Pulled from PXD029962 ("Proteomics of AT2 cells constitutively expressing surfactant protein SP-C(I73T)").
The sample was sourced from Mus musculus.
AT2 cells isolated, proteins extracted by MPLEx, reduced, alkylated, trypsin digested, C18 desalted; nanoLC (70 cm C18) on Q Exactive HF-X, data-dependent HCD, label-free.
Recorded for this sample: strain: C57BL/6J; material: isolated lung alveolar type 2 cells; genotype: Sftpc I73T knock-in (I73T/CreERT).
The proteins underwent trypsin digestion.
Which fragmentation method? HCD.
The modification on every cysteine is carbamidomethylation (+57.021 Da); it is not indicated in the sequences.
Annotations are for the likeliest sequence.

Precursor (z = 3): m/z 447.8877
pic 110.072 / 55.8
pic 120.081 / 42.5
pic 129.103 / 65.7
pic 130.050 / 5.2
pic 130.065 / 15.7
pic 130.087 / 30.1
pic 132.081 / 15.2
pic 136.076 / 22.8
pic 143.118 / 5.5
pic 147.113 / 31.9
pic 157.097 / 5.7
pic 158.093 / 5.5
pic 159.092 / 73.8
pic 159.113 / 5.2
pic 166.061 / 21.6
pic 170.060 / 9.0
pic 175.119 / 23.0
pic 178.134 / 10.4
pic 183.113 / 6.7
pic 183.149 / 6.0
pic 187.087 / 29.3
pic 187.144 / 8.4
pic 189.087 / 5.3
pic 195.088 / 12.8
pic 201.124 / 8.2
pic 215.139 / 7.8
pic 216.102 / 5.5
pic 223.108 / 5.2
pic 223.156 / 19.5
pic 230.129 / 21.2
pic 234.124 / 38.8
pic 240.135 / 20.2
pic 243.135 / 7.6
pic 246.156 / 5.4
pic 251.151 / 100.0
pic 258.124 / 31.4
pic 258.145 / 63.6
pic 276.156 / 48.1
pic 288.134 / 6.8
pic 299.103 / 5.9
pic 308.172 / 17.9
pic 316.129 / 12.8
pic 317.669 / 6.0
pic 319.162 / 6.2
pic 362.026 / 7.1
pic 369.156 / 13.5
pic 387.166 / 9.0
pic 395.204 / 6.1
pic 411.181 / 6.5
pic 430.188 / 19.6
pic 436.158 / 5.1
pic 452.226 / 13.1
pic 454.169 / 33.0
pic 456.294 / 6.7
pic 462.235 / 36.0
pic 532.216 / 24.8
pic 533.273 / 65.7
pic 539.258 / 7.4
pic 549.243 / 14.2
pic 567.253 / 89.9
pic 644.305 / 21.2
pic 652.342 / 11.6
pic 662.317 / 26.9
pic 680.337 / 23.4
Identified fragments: 147.113 is y1 +K, 276.156 is y2 +E, 462.235 is y3 +W, 533.273 is y4 +A, 662.317 is y5 +E, 251.151 is b2 +LH, 308.172 is b3 +G, 395.204 is b4 +S, 452.226 is b5 +G, 567.253 is b6 +D, 680.337 is b7 +L, 129.103 is y1-18, 130.087 is y1-17, 258.145 is y2-18, 223.108 is y3-17^2, 644.305 is y5-18, 549.243 is b6-18, 223.156 is a2, 539.258 is a6, 652.342 is a7, 195.088 is internal HG, 215.139 is internal LE-28, 230.129 is internal AW-28, 243.135 is internal LE, 258.124 is internal AW, 288.134 is internal WE-28, 316.129 is internal WE, 369.156 is internal EAW-18, 387.166 is internal EAW, 110.072 is imm. H, 159.092 is imm. W
Proposed peptides:
  LHGSGDLEAWEK (prob. 99%)
Formula: C59H88N16O20 | Intensity explained: 68% | Backbone bonds with an ion: 10 of 11 | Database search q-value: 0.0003 | Protein's organism: Mus musculus